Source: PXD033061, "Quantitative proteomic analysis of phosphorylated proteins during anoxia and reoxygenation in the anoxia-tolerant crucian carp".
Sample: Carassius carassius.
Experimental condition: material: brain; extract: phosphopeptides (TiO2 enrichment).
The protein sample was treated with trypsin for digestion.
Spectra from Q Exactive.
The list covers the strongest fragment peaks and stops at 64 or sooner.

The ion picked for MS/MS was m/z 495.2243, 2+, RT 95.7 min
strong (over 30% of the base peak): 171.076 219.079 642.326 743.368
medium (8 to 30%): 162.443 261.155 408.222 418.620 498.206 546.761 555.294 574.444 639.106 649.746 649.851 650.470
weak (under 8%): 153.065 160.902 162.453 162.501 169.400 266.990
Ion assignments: a2+ (219.079) | y3+ (261.155) | y4+ (408.222) | y5+ (555.294) | y6+ (642.326) | y7+ (743.368)
Rank 1: DMTSFFGGK
Posterior probability: 99%
Other candidates: none found
Molecular formula: C44H64N10O14S | Monoisotopic mass: 988.4324 Da | Precursor error: +1.6 ppm | Bonds covered: 5 of 8 | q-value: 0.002 | Protein match: ADP-ribosylation factor GTPase-activating protein 1 (arfgap1, A0A6P6MJK0) | Precursor neutral mass: 988.434 Da | Stretches of unproven order: D1-M2, G7-K9